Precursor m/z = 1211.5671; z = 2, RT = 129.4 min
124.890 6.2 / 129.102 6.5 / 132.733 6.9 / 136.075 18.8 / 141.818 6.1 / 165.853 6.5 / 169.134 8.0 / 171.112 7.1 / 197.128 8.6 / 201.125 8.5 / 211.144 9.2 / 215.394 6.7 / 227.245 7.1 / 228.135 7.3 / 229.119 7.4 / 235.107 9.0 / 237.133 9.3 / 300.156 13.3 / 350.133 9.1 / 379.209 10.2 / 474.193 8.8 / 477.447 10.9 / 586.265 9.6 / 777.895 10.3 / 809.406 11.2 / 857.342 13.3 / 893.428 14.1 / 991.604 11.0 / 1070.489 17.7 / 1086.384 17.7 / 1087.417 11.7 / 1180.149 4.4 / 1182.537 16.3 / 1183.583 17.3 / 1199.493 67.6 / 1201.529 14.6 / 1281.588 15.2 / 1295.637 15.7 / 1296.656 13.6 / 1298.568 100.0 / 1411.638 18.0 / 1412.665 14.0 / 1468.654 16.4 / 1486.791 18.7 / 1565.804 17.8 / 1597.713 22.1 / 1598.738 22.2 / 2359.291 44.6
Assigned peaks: 136.08 (imm Y), 237.13 (b_2), 300.16 (int. LGE), 350.13 (int. GEY), 857.34 (b_7), 1199.49 (b_10), 1298.57 (b_11), 1411.64 (b_12), 1468.65 (b_13), 1565.80 (y_15), 1597.71 (b_14)
Interpretation: VHDDFNENDLVLGEYAATVIGM (probable, 90%)
Chemical formula: C106H160N26O37S
Error: +1.6 ppm
Source protein: Global transcriptional regulator CodY (codY, P63843)
Residues: 131-152
Protein's organism: Staphylococcus aureus
Order not fixed by the main ion series: V1-H2, D3-E7, N8-L10, Y15-M22

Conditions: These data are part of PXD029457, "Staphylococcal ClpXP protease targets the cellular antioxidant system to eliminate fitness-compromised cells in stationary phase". The sample analysed here came from Staphylococcus aureus. Protein digestion was performed with trypsin. These spectra were measured on Orbitrap Fusion Lumos.